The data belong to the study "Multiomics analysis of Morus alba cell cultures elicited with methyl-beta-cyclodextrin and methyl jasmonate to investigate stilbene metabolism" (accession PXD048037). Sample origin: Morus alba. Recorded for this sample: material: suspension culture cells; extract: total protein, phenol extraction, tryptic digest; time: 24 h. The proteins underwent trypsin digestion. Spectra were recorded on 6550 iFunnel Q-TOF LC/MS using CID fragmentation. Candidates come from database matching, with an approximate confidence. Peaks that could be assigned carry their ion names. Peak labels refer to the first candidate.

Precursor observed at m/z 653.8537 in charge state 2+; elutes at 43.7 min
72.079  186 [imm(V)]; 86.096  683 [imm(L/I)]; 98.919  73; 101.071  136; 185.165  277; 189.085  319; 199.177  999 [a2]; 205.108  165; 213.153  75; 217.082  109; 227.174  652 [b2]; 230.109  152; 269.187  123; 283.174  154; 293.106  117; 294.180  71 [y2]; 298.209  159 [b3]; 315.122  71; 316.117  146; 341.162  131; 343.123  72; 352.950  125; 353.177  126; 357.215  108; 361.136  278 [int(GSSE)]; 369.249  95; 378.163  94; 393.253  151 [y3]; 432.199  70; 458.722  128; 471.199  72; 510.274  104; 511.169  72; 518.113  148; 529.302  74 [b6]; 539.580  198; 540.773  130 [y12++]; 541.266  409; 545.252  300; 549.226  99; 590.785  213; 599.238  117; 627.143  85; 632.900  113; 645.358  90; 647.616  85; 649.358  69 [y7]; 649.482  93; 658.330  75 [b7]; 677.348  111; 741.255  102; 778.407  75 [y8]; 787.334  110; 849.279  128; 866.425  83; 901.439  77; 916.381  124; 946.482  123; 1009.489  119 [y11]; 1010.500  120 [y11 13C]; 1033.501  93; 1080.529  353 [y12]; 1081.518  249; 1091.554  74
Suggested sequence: LIAGSSEGGAAVFK
How sure: strong, 90%
Modifications: none; Calculated monoisotopic mass: 1305.6929 Da; Error: -0.0 ppm; Bonds covered: 6 of 13; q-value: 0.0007; Source protein: aspartate--tRNA ligase (L484_014913, W9R9R3)